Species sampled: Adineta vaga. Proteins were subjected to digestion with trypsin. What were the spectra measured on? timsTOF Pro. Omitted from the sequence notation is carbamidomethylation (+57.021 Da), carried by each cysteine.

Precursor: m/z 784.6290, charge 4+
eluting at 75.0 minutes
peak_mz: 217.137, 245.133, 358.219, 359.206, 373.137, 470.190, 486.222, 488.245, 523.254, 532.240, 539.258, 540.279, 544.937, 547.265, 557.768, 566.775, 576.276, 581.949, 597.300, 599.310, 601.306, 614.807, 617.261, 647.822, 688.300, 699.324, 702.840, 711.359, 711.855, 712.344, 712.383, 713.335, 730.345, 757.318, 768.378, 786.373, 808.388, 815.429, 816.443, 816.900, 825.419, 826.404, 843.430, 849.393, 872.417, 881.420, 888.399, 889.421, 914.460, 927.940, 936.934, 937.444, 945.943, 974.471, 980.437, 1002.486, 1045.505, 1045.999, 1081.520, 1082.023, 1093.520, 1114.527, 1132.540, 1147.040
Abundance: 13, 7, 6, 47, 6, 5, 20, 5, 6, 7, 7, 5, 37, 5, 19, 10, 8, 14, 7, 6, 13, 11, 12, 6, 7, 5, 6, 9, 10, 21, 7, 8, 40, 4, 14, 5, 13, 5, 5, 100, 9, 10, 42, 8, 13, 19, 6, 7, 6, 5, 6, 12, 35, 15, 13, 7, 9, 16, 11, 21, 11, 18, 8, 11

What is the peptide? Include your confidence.
MIINEELMASLEEPNQTVIMHHTDPSR (prob. 99%)

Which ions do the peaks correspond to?
217.137,a2
245.133,b2
358.219,b3
359.206,y3
373.137,int(NEE)
470.190,int(EEPN)
486.222,int(INEE)
540.279,int(PNQTV)
544.937,y14^3
547.265,y9^2
601.306,b5
702.840,y12-NH3^2
711.359,y12^2
711.855,y12^2 isotope
712.344,y6
730.345,b6
768.378,y13^2
808.388,y14-NH3^2
816.900,y14^2
825.419,b7-H2O
826.404,b7-NH3
843.430,b7
849.393,y7
872.417,y15-H2O^2
881.420,y15^2
936.934,y16-H2O^2
937.444,y16-H2O^2 isotope
945.943,y16^2
974.471,b8
980.437,y8
1002.486,y17^2
1045.505,b9
1045.999,y18^2
1081.520,y19^2
1082.023,y19^2 isotope
1093.520,y9
1114.527,b10-H2O
1132.540,b10
1147.040,y20^2

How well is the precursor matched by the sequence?
The deviation from the calculated m/z of 784.6281 is +1.1 ppm.

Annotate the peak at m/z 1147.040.
Peak m/z 1147.040 -> y20^2: the last 20 residues (MASLEEPNQTVIMHHTDPSR), charge 2+.

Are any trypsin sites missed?
None were missed.